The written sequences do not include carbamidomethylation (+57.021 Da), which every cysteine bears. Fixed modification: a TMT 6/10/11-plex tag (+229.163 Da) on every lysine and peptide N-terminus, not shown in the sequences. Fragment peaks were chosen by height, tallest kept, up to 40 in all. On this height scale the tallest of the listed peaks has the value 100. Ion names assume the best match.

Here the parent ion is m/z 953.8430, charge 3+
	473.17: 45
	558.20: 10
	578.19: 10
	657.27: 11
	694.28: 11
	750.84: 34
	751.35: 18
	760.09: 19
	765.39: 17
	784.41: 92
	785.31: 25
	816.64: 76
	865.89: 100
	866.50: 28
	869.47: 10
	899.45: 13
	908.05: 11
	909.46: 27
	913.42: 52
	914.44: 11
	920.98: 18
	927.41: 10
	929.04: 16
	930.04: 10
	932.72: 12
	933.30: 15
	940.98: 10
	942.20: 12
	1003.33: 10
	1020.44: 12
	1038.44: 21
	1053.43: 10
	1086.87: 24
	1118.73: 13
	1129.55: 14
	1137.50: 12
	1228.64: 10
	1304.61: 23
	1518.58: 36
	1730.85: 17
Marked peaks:
ion	m/z
y5	784.41
y6 +E	913.42
y8 +SE	1129.55
y9 +V	1228.64
b4	765.39
b10	1304.61
b12 +TI	1518.58
b12^2+	760.09
b13^2+ +L	816.64
b14 +V	1730.85
b14^2+	865.89
b15^2+ +S	909.46
b17^2+ +EE	1038.44
b18^2+ +P	1086.87
b11-H2O^2+	694.28
b12-H2O^2+	750.84
b2 or y2	473.17
y5 13C	785.31
y6 13C	914.44
Suggested sequence: QDYEPQGASVTILVSEEPVDPK 90%
Modifications: only the fixed ones | Formula: C121[13C]8H205N27[15N]2O43 | Theoretical neutral mass: 2858.4955 Da | Share of listed intensity explained: 71% | Backbone bonds with an ion: 9 of 21 | Source protein: S-adenosylmethionine decarboxylase proenzyme (speD, P0A7F7) | Order not fixed by the main ion series: Q1-E4, P5-V10, T11-I12, V19-K22

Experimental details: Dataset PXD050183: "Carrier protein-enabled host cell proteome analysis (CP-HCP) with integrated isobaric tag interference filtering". The sample was sourced from Escherichia coli. Sample conditions: strain: DH5-alpha; material: cell lysate digest; medium: LB broth. Protein digestion was performed with trypsin. Fragmentation was carried out by CID, with Orbitrap Fusion as the instrument. Expect fragment mass errors of up to 0.5 m/z.